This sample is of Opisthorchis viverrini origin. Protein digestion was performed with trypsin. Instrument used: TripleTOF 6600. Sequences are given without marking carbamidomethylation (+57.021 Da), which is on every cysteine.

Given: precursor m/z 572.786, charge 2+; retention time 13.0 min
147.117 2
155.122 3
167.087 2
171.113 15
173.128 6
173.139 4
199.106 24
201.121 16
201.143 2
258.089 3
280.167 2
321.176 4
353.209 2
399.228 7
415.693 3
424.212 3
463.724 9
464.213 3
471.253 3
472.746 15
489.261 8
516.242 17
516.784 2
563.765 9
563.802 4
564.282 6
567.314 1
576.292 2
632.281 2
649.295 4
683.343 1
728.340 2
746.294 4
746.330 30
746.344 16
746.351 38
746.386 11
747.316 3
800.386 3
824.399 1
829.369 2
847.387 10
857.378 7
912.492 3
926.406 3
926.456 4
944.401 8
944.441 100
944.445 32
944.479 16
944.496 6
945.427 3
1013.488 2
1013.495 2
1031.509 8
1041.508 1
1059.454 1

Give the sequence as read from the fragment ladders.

The neutral mass is 1143.557 Da for the 2+ precursor at m/z 572.786.

In the y series, reading runs from the C-terminus and begins at water plus a proton (19.018):
y1 147.117: +128.099 = K
y3 321.176: +174.059 = a gap consistent with S + S
y5 489.261: +168.085 = perhaps A + P (order unknown)
y6 649.295: +160.034 = C(+57.02)
y7 746.351: +97.056 = P
y8 847.387: +101.036 = T
y9 944.445: +97.058 = P
The gap from the last y ion to the whole peptide (MH+) is 200.12, which corresponds to perhaps L/I + S, or T + V (order unknown)

b ions read from the N-terminal end; the starting point is a proton (1.007):
b2 201.121: +200.114 = perhaps L/I + S, or T + V (order unknown)
b4 399.228: +198.107 = perhaps P + T (order unknown)
b 824.399: +425.171 = a stretch that the mass alone does not identify
The whole peptide (MH+ - H2O) lies 302.16 above the last b ion, matching a stretch that the mass alone does not identify

Putting the steps together: <200.114>PTPC<168.085><174.059>K. This is not a full sequence.

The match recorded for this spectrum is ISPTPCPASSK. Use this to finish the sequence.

200.114 = IS (calculated 200.116)
168.085 = PA (calculated 168.090)
174.059 = SS (calculated 174.064)
The whole peptide comes to 1143.559 Da, against 1143.557 measured.

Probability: 0.99
Matched peaks:
147.12	y1
321.18	y3
489.26	y5
649.30	y6
746.35	y7
847.39	y8
424.21	y8++
944.45	y9
472.75	y9++
1031.51	y10
516.24	y10++
201.12	b2
399.23	b4
824.40	b8
471.25	y5-H2O
632.28	y6-NH3
728.34	y7-H2O
829.37	y8-H2O
415.69	y8-NH3++
926.46	y9-H2O
463.72	y9-H2O++
464.21	y9-NH3++
1013.49	y10-H2O
280.17	b3-H2O
173.13	a2
563.77	precursor-H2O++
564.28	precursor-NH3++
171.11	int(PT-CO)
199.11	int(PT)
258.09	int(PC)